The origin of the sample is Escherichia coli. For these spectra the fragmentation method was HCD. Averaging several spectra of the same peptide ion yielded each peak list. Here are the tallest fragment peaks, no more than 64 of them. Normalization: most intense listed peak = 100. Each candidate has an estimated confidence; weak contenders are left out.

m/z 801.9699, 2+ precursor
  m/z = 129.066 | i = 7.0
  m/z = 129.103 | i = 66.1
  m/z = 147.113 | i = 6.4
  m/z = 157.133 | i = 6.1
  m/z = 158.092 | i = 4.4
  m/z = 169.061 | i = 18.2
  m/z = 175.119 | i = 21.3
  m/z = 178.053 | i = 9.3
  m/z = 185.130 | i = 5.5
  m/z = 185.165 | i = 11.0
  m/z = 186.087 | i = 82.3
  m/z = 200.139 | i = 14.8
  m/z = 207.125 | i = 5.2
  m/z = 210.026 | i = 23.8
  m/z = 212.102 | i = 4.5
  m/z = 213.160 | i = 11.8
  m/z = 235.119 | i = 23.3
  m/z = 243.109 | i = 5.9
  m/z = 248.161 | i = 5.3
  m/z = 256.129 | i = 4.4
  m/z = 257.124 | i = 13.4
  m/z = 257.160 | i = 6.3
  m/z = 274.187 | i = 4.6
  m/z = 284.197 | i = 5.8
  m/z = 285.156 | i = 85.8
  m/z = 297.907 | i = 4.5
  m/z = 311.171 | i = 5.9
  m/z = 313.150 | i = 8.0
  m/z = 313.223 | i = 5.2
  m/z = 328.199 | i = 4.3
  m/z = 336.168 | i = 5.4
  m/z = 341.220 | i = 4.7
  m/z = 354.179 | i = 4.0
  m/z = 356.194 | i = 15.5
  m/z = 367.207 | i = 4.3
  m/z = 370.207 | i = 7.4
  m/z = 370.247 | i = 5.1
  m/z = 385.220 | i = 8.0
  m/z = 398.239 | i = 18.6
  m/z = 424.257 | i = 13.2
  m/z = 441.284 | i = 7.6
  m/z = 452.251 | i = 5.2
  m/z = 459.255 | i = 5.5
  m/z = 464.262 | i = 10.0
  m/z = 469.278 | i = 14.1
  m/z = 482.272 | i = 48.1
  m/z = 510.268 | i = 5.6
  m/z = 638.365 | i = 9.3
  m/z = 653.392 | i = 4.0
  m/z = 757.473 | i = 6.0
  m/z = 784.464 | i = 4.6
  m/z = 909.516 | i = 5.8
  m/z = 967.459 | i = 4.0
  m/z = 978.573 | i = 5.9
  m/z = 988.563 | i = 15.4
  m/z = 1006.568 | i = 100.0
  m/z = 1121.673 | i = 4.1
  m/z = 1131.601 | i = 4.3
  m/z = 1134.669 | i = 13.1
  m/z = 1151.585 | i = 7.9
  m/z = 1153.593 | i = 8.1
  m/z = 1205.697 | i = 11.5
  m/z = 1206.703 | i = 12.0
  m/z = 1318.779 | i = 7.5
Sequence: GQVLAKPGTIK(+27.99)PHTK
Confidence: 0.98
PTMs: formylation on K11; Elemental formula: C72H123N21O20; Share of listed intensity explained: 76%; Order not shown by the fragments: G1-Q2, G8-I10
Fragment ions: {"y(1)": 147.113, "y(2)": 248.161, "y(3)": 385.220, "y(4)": 482.272, "y(5)": 638.365, "y(8)": 909.516, "y(9)": 1006.568, "y(10)": 1134.669, "y(11)": 1205.697, "y(12)": 1318.779, "b(2)": 186.087, "b(3)": 285.156, "b(4)": 398.239, "b(5)": 469.278, "b(11)": 1121.673, "y(1)-H2O": 129.103, "y(3)-H2O": 367.207, "y(4)-H2O": 464.262, "y(9)-H2O": 988.563, "b(2)-NH3": 169.061, "b(5)-NH3": 452.251, "a(2)": 158.092, "a(3)": 257.160, "a(4)": 370.247, "a(5)": 441.284, "int LA-CO": 157.133, "int LA": 185.130, "int VL-CO": 185.165, "int AK": 200.139, "int PH-CO": 207.125, "int VL": 213.160, "int PH": 235.119, "int PGT": 256.129, "int VLA": 284.197, "int LAK": 313.223, "int PHT": 336.168, "int QVL": 341.220, "y(11) M+1": 1206.703}